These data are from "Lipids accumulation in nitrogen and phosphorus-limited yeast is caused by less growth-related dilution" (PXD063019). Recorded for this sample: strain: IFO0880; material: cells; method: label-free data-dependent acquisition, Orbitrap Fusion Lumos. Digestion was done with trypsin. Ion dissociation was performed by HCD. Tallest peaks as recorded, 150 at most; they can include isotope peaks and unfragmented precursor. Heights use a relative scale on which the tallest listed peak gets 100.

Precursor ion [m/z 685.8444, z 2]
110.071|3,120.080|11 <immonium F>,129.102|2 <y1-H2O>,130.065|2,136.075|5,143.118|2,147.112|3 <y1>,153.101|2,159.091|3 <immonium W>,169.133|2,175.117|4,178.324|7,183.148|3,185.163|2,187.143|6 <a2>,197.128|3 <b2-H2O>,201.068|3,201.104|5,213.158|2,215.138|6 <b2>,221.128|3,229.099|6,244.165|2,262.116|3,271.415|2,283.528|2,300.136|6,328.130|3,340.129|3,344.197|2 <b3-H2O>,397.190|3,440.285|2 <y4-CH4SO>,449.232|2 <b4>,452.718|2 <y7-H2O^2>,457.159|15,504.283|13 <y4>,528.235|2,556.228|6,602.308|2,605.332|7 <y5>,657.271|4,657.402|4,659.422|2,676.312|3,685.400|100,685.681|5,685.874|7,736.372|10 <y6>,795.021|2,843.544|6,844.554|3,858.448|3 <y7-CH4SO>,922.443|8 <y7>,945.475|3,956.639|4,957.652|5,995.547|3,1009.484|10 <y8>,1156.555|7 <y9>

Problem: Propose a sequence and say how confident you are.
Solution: LTFSWMTPLM(ox)K (0.99)

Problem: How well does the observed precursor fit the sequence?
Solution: Using the theoretical m/z of 685.8460, one obtains an error of -2.3 ppm.

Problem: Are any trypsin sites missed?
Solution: No missed cleavages.

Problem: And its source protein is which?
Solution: RHTO0S06e06766g1_1 (RHTO0S_06e06766g, A0A061AVZ5, Rhodotorula toruloides), residues 257 to 267; it is shared, with other genes numbering 3.